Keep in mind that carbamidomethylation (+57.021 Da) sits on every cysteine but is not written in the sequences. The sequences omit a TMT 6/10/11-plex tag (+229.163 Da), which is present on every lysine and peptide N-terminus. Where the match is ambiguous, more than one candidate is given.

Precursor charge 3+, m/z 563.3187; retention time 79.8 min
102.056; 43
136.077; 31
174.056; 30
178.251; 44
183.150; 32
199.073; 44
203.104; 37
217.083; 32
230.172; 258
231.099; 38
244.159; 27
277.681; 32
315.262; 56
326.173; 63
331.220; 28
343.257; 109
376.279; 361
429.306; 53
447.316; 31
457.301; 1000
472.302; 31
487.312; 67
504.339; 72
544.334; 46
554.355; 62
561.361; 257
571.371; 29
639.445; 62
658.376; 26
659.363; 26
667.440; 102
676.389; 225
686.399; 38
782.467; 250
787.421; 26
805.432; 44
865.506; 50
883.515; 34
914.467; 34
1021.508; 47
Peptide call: INPLDTEDGQK (prob. 0.99)
Formula: C67[13C]8H124N16[15N]2O25 | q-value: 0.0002 | Protein: Citryl-CoA lyase (Dhaf_4207, B8FTX2) | Residues: 68-78 | Organism: Desulfitobacterium hafniense | Precursor neutral mass: 1686.934 Da
Annotation: [(376.28, "y(1)"), (504.34, "y(2)"), (561.36, "y(3)"), (676.39, "y(4)"), (805.43, "y(5)"), (1021.51, "y(7)"), (343.26, "b(1)"), (457.30, "b(2)"), (554.36, "b(3)"), (667.44, "b(4)"), (782.47, "b(5)"), (883.52, "b(6)"), (487.31, "y(2)-17"), (244.16, "y(2)-17^2"), (544.33, "y(3)-17"), (658.38, "y(4)-18"), (659.36, "y(4)-17"), (787.42, "y(5)-18"), (865.51, "b(6)-18"), (315.26, "a(1)"), (429.31, "a(2)"), (639.45, "a(4)"), (199.07, "int. DT-18"), (203.10, "int. TE-28"), (217.08, "int. DT"), (231.10, "int. TE"), (326.17, "int. PLD"), (102.06, "imm(E)"), (230.17, "intact tag")]

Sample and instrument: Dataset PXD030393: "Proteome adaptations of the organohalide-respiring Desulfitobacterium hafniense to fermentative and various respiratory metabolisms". The sample analysed here came from Desulfitobacterium hafniense DCB-2. Experimental condition: strain: DCB-2; material: cells; extract: OFF-Gel peptide fraction; fraction: 01. Proteolysis was carried out with trypsin. Precursors were fragmented using HCD; instrument: Orbitrap Fusion Lumos.